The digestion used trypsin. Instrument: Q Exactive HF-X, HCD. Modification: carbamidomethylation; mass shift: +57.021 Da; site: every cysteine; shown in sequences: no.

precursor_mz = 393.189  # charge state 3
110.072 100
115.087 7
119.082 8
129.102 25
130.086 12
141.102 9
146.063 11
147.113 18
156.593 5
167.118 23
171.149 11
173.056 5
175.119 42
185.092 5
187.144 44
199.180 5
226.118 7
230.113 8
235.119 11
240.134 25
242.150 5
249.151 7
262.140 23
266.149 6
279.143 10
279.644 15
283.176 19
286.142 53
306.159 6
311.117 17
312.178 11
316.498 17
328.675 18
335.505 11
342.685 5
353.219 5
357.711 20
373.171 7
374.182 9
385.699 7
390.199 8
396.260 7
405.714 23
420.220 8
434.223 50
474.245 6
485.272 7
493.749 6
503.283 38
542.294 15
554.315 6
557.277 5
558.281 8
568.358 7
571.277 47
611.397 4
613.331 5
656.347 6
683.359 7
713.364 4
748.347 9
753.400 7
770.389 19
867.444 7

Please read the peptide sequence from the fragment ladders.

With m/z 393.189 and charge 3+, the precursor has a neutral mass of 1176.545 Da.

For the y series, read from the C-terminus and start from water plus a proton (19.018):
y1 175.119: +156.101 = R
y2 312.178: +137.059 = H
y? 554.315: +242.137 = possibly E + L/I, or K + N
y? 683.359: +129.044 = E
y? 770.389: +87.030 = S
y? 867.444: +97.055 = P
The whole peptide (MH+) lies 310.11 above the last y ion, matching possibly M(+15.99) + Y

Together the steps give <310.11>PSE<242.137>HR, with each open stretch written as its mass.

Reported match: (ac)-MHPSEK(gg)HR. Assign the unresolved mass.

(ac)-MH weighs 310.110, for the gap of 310.11.
K(gg) weighs 242.138, for the gap of 242.137.
Whole peptide: calculated 1176.546 Da, measured 1176.545.

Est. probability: 99%
Peaks accounted for: 175.119 = y1+, 312.178 = y2+, 156.593 = y2++, 554.315 = y3+, 683.359 = y4+, 770.389 = y5+, 385.699 = y5++, 867.444 = y6+, 434.223 = y6++, 335.505 = y7+++, 311.117 = b2+, 493.749 = y7-H2O++, 146.063 = a1+, 110.072 = imm. H